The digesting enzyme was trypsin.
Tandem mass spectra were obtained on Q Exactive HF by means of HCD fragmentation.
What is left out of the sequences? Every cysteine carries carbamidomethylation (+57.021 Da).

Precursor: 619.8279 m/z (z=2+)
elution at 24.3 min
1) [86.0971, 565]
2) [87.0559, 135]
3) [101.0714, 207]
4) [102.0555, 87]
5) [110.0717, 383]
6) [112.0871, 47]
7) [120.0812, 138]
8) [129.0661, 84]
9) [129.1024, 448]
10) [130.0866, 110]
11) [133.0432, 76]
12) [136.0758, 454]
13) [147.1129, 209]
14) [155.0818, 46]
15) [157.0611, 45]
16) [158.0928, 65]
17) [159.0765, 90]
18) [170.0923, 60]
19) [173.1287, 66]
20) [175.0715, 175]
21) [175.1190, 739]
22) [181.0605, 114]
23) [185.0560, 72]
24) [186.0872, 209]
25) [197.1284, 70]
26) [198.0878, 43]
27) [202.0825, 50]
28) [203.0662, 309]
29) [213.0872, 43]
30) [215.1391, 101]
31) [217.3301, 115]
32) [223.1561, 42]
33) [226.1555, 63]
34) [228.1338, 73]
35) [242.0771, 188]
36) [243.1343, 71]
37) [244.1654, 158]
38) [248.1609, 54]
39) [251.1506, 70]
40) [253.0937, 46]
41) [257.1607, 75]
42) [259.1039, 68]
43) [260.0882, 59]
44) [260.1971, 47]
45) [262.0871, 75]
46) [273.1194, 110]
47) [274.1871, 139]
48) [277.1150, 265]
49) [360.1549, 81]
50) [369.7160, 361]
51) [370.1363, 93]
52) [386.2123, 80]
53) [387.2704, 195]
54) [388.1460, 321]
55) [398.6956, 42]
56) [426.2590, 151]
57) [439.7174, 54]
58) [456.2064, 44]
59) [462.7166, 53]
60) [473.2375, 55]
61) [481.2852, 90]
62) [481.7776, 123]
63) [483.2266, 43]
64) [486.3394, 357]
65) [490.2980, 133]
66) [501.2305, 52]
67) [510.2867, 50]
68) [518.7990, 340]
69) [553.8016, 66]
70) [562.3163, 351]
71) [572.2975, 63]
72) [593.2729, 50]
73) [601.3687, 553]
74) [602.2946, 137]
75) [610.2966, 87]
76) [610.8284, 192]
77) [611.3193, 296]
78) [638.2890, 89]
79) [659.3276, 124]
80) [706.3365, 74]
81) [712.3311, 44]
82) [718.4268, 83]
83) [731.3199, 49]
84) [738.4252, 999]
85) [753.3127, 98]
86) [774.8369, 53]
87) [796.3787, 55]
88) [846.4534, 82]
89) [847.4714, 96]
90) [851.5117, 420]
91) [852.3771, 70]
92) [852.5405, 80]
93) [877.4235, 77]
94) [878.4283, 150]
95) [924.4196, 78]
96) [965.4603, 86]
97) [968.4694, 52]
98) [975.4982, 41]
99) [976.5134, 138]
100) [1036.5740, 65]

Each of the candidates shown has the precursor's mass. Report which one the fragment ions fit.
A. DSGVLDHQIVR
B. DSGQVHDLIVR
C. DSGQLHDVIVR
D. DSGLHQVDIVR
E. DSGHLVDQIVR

Pick C, DSGQLHDVIVR. Matches (b and y ions) = 10 for A, 13 for B, 19 for C, 12 for D and 10 for E.

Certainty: confident
Peak assignments:
| m/z | ion |
|---|---|
| 738.4252 | y6 |
| 175.1190 | y1 |
| 86.0971 | imm L/I |
| 601.3687 | y5 |
| 851.5117 | y7 |
| 110.0717 | imm H |
| 369.7160 | y6²⁺ |
| 486.3394 | y4 |
| 562.3163 | y10²⁺ |
| 518.7990 | y9²⁺ |
| 388.1460 | b4 |
| 203.0662 | b2 |
| 611.3193 | precursor-NH3²⁺ |
| 186.0872 | internal GQ |
| 101.0714 | imm Q |
| 387.2704 | y3 |
| 610.8284 | precursor-H2O²⁺ |
| 242.0771 | b3-H2O |
| 175.0715 | a2 |
| 426.2590 | y7²⁺ |
| 274.1871 | y2 |
| 481.7776 | y8-NH3²⁺ |
| 273.1194 | internal SGQ |
| 753.3127 | b7 |
| 370.1363 | b4-H2O |
| 481.2852 | y8-H2O²⁺ |
| 638.2890 | b6 |
| 610.2966 | a6 |
| 965.4603 | b9 |
| 257.1607 | y2-NH3 |
| 185.0560 | b2-H2O |
| 251.1506 | internal LH |
| 852.3771 | b8 |
| 553.8016 | y10-NH3²⁺ |
| 158.0928 | y1-NH3 |
| 260.0882 | b3 |
| 473.2375 | a5 |
| 501.2305 | b5 |
| 510.2867 | y9-NH3²⁺ |
| 112.0871 | imm R-NH3 |
| 253.0937 | internal HD |
| 223.1561 | internal LH-CO |